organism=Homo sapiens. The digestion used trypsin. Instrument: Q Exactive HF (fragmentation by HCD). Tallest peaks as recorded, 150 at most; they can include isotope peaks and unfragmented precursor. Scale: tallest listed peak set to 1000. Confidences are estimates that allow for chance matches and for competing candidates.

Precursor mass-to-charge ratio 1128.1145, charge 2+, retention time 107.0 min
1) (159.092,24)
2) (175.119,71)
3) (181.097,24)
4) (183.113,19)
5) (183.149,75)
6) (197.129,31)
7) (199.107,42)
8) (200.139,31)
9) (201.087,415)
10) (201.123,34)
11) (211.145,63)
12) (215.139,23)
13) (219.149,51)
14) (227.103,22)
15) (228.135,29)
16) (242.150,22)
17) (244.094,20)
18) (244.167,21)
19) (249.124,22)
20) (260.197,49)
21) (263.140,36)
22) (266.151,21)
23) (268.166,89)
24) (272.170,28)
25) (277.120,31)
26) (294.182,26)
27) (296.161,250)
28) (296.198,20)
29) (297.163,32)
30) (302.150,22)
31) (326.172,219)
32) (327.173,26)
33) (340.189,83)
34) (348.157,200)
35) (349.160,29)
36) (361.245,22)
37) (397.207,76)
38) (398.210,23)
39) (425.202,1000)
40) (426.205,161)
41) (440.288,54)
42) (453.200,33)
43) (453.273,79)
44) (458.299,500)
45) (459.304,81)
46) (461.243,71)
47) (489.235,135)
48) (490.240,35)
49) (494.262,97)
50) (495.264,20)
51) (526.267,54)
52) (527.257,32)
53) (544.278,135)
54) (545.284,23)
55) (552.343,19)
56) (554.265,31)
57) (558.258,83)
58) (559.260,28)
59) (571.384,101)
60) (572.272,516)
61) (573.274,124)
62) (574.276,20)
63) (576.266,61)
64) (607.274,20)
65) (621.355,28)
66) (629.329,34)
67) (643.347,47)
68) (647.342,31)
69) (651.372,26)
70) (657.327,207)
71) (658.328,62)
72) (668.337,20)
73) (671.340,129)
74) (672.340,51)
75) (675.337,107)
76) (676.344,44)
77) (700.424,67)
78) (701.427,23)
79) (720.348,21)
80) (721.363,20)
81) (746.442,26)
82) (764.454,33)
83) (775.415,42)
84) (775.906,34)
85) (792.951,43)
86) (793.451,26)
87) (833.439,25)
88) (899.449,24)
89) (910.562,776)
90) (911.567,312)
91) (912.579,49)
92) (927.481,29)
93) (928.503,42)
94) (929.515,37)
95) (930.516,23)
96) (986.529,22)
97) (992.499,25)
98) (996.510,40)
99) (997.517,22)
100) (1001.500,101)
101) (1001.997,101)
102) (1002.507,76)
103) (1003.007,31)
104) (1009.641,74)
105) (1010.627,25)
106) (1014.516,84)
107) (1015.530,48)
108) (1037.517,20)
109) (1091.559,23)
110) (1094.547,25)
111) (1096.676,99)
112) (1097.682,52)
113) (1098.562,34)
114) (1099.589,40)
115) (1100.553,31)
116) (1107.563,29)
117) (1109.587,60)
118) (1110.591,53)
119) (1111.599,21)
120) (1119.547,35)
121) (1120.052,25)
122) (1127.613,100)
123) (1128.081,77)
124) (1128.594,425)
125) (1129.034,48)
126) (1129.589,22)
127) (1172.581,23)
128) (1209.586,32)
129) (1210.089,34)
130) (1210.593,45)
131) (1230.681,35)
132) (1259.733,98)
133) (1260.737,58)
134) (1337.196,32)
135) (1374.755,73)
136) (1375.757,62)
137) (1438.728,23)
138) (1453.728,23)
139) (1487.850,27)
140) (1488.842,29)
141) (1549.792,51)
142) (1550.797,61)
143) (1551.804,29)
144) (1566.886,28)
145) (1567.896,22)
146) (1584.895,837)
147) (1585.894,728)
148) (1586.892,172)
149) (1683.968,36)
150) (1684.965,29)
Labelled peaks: 260.197 [y2+ +IK] | 361.245 [y3+ +T] | 458.299 [y4+ +P] | 571.384 [y5+ +I] | 700.424 [y6+ +E] | 910.562 [y8+ +PI] | 1009.641 [y9+ +V] | 1096.676 [y10+ +S] | 1259.733 [y11+ +Y] | 1374.755 [y12+ +D] | 1487.850 [y13+ +L] | 1584.895 [y14+ +P] | 792.951 [y14++] | 1683.968 [y15+ +V] | 296.161 [b3+ +[Gln->pyro-Glu]-QLA] | 425.202 [b4+ +E] | 572.272 [b5+ +F] | 671.340 [b6+ +V] | 996.510 [b9+ +PLD] | 440.288 [y4-H2O+] | 621.355 [y11-H2O++] | 1566.886 [y14-H2O+] | 554.265 [b5-H2O+] | 197.129 [a2+] | 268.166 [a3+] | 397.207 [a4+] | 544.278 [a5+] | 643.347 [a6+] | 181.097 [int(PT-H2O)] | 183.149 [int(PL-CO)] | 199.107 [int(PT)] | 201.087 [int(AE)] | 211.145 [int(PL)] | 215.139 [int(TI)] | 249.124 [int(EF-CO)] | 277.120 [int(EF)] | 326.172 [int(PLD)] | 340.189 [int(PIE)] | 348.157 [int(AEF)] | 453.273 [int(PIEI)] | 461.243 [int(LAEF)] | 489.235 [int(PLDY)] | 576.266 [int(PLDYS)] | 651.372 [int(PIEIPT)] | 675.337 [int(PLDYSV)] | 297.163 [b3+ iso1] | 327.173 [int(PLD) iso1] | 349.160 [int(AEF) iso1] | 398.210 [a4+ iso1] | 426.205 [b4+ iso1] | 459.304 [y4+ iso1] | 490.240 [int(PLDY) iso1] | 545.284 [a5+ iso1] | 573.274 [b5+ iso1] | 574.276 [b5+ iso2] | 672.340 [b6+ iso1] | 676.344 [int(PLDYSV) iso1] | 701.427 [y6+ iso1] | 793.451 [y14++ iso1] | 911.567 [y8+ iso1] | 997.517 [b9+ iso1] | 1097.682 [y10+ iso1] | 1260.737 [y11+ iso1] | 1375.757 [y12+ iso1] | 1488.842 [y13+ iso1] | 1567.896 [y14-H2O+ iso1] | 1585.894 [y14+ iso1] | 1586.892 [y14+ iso2] | 1684.965 [y15+ iso1]
Leading candidate: [Gln->pyro-Glu]-QLAEFVPLDYSVPIEIPTIK [confident, 99%]
Formula: C108H167N21O31
Calculated mass: 2254.2137 Da
Share of listed intensity explained: 72%
Bond coverage: 15 of 19
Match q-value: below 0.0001
Protein's organism: Homo sapiens